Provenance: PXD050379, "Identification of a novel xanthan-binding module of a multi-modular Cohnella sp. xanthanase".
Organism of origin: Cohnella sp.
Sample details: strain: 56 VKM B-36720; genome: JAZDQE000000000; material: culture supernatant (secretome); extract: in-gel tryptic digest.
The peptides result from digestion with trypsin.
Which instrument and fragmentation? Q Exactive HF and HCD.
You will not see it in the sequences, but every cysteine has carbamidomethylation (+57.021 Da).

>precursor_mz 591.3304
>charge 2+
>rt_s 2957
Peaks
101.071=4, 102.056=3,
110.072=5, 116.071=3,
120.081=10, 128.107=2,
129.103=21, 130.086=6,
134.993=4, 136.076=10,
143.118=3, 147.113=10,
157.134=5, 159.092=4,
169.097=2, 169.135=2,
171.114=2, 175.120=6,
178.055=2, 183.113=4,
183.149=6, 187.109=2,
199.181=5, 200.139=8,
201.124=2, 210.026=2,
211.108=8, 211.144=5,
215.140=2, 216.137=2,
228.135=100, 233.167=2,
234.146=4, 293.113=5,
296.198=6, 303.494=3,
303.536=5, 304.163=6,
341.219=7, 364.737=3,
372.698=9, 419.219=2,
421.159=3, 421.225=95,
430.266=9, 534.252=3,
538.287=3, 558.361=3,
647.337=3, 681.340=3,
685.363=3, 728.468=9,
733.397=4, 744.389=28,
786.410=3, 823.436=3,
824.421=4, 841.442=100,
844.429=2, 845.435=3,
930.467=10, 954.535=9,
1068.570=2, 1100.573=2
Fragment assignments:
m/z 228.14: b2
m/z 841.44: y7
m/z 421.23: y7(2+)
m/z 744.39: y6
m/z 954.54: y8
m/z 372.70: y6(2+)
m/z 211.11: b2-17
m/z 200.14: a2
m/z 341.22: b3
m/z 175.12: y1
m/z 304.16: y2
m/z 183.15: int. IP-28
m/z 211.14: int. IP
m/z 824.42: y7-17
m/z 538.29: int. PPLTE
m/z 102.06: imm. E
m/z 823.44: y7-18
m/z 534.25: y4
m/z 647.34: y5
m/z 215.14: int. LT
m/z 1068.57: y9
What it could be:
1. LNIPPLTEER - 0.99
Modified residues: none; Elemental formula: C52H88N14O17; Precursor mass error: +0.9 ppm; Backbone bonds with an ion: 8 of 9; Order not shown by the fragments: T7-E8